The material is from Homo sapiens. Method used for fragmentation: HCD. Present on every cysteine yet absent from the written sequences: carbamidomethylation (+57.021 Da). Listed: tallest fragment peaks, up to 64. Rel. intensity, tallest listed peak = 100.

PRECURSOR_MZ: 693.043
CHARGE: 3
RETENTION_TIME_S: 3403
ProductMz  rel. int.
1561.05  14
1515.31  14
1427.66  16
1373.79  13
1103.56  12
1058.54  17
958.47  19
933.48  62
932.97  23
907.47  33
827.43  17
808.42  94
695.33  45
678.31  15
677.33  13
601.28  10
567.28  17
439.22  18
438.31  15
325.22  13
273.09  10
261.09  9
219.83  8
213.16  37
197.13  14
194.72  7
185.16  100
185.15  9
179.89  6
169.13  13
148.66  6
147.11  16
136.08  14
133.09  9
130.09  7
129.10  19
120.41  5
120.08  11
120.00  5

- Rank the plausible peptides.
  VLPVKLEMEMVIQQYEK
Match confidence: very strong

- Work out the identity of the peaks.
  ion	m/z
y1+	147.11
y3+	439.22
y4+	567.28
y5+	695.33
y6+	808.42
y7+	907.47
y11+	1427.66
y15++	932.97
b2+	213.16
y1-H2O+	129.10
y1-NH3+	130.09
y5-H2O+	677.33
y5-NH3+	678.31
a2+	185.16
internal-PV-CO	169.13
internal-PV	197.13
internal-EM	261.09
internal-PVK	325.22
internal-LPVK	438.31
immonium Y	136.08

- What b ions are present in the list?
  b2.

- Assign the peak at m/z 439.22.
  The ion at m/z 439.22 is y3+, corresponding to the last 3 residues (YEK), charge 1+.